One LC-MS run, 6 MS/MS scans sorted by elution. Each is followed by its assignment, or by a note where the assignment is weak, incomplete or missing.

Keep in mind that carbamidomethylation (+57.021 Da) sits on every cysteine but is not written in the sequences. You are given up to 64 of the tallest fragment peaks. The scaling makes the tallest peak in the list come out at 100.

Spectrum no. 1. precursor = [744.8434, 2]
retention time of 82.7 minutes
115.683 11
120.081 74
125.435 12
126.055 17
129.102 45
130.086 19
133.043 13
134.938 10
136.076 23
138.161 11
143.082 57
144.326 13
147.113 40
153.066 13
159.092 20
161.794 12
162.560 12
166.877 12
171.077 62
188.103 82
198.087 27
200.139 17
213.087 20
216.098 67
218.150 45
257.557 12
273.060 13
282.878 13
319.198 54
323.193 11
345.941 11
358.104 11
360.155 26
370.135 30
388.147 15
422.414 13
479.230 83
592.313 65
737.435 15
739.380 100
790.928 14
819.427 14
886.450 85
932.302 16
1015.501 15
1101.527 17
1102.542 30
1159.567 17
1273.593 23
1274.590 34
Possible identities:
* NTNGSQ(deam)FFLCTAK (60%)
* NTN(deam)GSQFFLCTAK (40%)
Organism: Sparus aurata
Measured neutral mass: 1487.672 Da
Annotated peaks for the first candidate: y1 147.11; y2 218.15; y3 319.20; y4 479.23; y5 592.31; y6 739.38; y7 886.45; y8 1015.50; y9 1102.54; y11 1273.59; b2 216.10; y1-H2O 129.10; y1-NH3 130.09; y2-H2O 200.14; b2-H2O 198.09; b4-NH3 370.14; a2 188.10; TNGS internal 360.16; NGSQ(deam) internal 388.15; imm(F) 120.08; imm(C(cam)) 133.04; y11 isotope 1274.59

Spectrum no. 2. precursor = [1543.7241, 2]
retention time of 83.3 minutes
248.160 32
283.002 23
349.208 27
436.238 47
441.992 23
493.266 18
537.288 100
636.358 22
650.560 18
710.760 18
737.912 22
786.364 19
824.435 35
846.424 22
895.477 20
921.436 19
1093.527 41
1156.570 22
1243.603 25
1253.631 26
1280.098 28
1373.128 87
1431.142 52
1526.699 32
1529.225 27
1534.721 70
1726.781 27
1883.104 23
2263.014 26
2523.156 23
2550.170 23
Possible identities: none found
Measured neutral mass: 3085.434 Da

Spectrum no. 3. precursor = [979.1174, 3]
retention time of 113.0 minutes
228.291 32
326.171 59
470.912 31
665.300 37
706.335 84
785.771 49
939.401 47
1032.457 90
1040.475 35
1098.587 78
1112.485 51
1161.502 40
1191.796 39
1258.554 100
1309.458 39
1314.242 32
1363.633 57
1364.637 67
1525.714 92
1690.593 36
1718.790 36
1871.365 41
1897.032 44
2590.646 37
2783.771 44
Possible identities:
* LLSQEEGEYFN(deam)VPVAPEGEEGNEELR (40%)
* LLSQ(deam)EEGEYFNVPVAPEGEEGNEELR (15%)
Measured neutral mass: 2934.330 Da
Annotated peaks for the first candidate: y9 1032.46; y10 1161.50; y11 1258.55; y12++ 665.30; y14 1525.71

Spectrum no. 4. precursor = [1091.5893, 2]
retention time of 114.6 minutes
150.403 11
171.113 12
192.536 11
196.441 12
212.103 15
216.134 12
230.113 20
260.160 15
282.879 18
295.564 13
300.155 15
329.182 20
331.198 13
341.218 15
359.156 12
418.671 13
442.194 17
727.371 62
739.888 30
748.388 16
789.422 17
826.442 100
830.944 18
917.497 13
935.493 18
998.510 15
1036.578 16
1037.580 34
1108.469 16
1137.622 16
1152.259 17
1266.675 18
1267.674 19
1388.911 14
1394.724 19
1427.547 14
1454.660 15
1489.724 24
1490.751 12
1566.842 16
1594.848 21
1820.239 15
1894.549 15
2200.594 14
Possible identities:
* VALRGDDVPLTEQTVTQVLQ (99%)
Formula: C94H160N26O33
Calculated mass: 2181.1641 Da
Share of listed intensity explained: 49%
Backbone bonds with an ion: 10 of 19
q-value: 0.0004
Organism: Sparus aurata
Measured neutral mass: 2181.164 Da
Annotated peaks: y2 260.16; b2 171.11; b7 727.37; b8 826.44; b10 1036.58; b11 1137.62; b12 1266.68; b13 1394.72; b14++ 748.39; b15 1594.85; y3-H2O 341.22; a15 1566.84; QT-H2O internal 212.10; QT internal 230.11; QTV internal 329.18; TEQ internal 359.16; b12 isotope 1267.67

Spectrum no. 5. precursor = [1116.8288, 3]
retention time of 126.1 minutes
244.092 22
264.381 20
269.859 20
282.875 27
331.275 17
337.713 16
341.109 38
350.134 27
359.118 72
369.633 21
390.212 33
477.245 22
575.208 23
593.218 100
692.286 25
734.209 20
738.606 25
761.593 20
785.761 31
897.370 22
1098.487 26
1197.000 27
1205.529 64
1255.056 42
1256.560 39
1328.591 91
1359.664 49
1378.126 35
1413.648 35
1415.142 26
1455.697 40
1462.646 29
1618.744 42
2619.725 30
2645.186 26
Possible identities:
* N(deam)GADYAVFVNTGQEFDGSDSGARPDEAVSWGK via the M+1 peak (90%)
Formula: C144H207N39O54
Calculated mass: 3346.4651 Da
Share of listed intensity explained: 60%
Backbone bonds with an ion: 11 of 31
Organism: Sparus aurata
Measured neutral mass: 3347.465 Da (M+1 peak)
Annotated peaks: y3 390.21; y4 477.25; y13 1359.66; y16 1618.74; y23++ 1205.53; y24++ 1255.06; y25++ 1328.59; y26++ 1378.13; y27++ 1413.65; b3 244.09; b4 359.12; b6 593.22; b7 692.29; b4-H2O 341.11; b6-H2O 575.21; ADY internal 350.13

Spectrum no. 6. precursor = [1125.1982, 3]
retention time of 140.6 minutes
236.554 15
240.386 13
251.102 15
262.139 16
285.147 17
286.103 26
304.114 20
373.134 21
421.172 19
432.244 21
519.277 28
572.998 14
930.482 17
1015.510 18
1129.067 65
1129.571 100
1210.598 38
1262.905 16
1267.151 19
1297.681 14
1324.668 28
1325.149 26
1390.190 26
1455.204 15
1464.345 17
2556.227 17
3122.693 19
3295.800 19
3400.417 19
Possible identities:
* SESYQEDIYPMTAGNRPALTAEEWLSGIDK via the M+2 peak (90%)
Formula: C147H223N37O52S
Calculated mass: 3370.5664 Da
Share of listed intensity explained: 56%
Backbone bonds with an ion: 7 of 29
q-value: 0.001
Organism: Sparus aurata
Measured neutral mass: 3372.573 Da (M+2 peak)
Annotated peaks: y2 262.14; y4 432.24; y5 519.28; y21++ 1129.07; y22++ 1210.60; y23++ 1267.15; b3 304.11; b3-H2O 286.10; SY internal 251.10; QED internal 373.13; YQE internal 421.17; y21++ isotope 1129.57

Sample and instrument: Species: Sparus aurata. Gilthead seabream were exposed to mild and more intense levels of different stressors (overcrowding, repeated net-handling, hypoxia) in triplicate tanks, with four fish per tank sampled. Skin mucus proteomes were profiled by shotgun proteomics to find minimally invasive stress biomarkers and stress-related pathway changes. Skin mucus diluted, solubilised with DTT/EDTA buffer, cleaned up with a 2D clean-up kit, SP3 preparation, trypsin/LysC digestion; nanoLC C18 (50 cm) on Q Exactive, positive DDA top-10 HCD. The sample: material: skin mucus; treatment: hypoxia. Proteins were digested with trypsin. These spectra were measured on Q Exactive.